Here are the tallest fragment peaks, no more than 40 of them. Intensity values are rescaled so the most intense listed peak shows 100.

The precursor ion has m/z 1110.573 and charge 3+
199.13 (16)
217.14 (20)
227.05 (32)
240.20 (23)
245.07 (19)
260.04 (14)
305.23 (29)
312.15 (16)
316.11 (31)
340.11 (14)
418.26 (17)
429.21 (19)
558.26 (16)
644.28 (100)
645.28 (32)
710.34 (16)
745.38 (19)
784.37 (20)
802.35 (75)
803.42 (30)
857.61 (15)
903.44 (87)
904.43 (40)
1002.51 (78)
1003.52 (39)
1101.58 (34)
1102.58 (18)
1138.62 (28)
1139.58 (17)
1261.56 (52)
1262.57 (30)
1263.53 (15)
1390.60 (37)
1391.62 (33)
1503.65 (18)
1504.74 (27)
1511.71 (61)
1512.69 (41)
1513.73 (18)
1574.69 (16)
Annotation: 305.23 (y3), 418.26 (y4), 644.28 (y6), 745.38 (y7), 802.35 (y8), 903.44 (y9), 1002.51 (y10), 1101.58 (y11), 1261.56 (y12), 1390.60 (y13), 1503.65 (y14), 1574.69 (y15), 227.05 (b2), 710.34 (b6), 1138.62 (b10), 1511.71 (b14), 784.37 (y8-H2O), 199.13 (a2), 1504.74 (b28-NH3++ or b28-H2O++), 645.28 (y6 isotope), 803.42 (y8 isotope), 904.43 (y9 isotope), 1003.52 (y10 isotope), 1102.58 (y11 isotope), 1139.58 (b10 isotope), 1262.57 (y12 isotope), 1391.62 (y13 isotope), 1512.69 (b14 isotope)
Top hit: IIEKPEPMTVTTGNPFALEC[+57.0215]VVTGTPELSAK
Estimated confidence: 99%
Close rivals: n/a
Elemental formula: C147H241N35O48S2
Explained intensity: 83%
Bonds covered: 16 of 30
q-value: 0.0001
From protein: Titin (TTN, Q8WZ42)
Residues: 7574-7604
Protein's organism: Homo sapiens
Stretches of unproven order: E3-E6, P7-V10, T11-N14, P15-F16, P26-E27, S29-K31

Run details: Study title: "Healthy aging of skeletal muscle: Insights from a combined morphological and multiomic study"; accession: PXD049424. This sample is of Homo sapiens origin. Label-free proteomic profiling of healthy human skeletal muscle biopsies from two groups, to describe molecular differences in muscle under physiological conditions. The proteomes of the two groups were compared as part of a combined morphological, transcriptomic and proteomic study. Sample details: material: skeletal muscle biopsy; clinical group: healthy (no neuromuscular disorder); extract: whole tissue protein lysate, tryptic digest. Digestion was done with trypsin. Precursors were fragmented using HCD; instrument: Orbitrap Fusion Lumos. Fragment tolerance: 0.5 m/z.